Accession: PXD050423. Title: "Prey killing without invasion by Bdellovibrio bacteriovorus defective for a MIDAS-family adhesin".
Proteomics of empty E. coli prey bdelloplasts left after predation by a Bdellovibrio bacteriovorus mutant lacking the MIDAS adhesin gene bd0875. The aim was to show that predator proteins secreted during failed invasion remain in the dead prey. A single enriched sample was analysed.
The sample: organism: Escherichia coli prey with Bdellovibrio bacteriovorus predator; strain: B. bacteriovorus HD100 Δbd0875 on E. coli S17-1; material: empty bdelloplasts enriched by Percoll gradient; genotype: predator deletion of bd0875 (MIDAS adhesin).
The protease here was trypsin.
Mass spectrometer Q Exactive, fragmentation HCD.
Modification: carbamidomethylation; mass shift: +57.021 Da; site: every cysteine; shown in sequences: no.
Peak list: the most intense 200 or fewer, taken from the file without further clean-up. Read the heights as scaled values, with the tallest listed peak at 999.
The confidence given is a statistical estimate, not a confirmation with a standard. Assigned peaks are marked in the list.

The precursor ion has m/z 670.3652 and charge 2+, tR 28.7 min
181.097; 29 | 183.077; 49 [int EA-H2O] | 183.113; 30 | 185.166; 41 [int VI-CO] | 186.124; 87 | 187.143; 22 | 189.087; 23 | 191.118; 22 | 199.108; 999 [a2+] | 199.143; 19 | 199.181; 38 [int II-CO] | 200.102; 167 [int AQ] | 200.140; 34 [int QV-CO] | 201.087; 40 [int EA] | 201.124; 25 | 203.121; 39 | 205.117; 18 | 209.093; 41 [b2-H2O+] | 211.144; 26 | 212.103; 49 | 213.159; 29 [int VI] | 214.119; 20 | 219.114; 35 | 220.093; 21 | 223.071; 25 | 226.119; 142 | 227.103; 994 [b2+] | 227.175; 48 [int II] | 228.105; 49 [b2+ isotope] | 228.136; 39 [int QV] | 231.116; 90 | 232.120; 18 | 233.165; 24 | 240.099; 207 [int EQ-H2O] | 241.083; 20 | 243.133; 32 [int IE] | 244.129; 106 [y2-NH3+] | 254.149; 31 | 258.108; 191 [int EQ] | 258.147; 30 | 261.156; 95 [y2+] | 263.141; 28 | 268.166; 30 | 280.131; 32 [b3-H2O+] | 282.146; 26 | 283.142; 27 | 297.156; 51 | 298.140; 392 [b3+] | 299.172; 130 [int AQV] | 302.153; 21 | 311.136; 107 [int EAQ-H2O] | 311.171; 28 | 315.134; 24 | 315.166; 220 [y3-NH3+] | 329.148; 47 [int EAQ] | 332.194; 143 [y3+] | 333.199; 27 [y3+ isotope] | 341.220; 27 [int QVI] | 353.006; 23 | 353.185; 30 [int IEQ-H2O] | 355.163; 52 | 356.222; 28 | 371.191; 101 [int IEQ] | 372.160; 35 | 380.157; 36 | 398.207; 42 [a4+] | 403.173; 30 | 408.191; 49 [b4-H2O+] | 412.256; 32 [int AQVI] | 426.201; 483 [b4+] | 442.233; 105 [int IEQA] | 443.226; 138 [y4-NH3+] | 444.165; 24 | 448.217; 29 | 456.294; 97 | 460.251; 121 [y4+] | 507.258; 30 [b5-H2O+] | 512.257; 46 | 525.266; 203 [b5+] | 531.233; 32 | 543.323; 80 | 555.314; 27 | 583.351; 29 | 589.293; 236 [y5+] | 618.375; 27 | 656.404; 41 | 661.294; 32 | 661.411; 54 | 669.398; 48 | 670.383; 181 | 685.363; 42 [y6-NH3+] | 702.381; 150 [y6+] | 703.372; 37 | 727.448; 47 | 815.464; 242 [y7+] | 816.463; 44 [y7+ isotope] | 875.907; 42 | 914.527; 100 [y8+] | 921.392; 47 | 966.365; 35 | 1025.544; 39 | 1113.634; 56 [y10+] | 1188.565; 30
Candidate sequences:
#1 (+26.02)-AEAQVIIEQANK | good, 90%
Modifications: an acetaldehyde adduct on the N-terminus | Precursor mass error: +1.1 ppm | Matched intensity: 74% | Backbone bonds with an ion: 9 of 11 | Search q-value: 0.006 | Measured neutral mass: 1338.716 Da | Order not shown by the fragments: A1-E2, N11-K12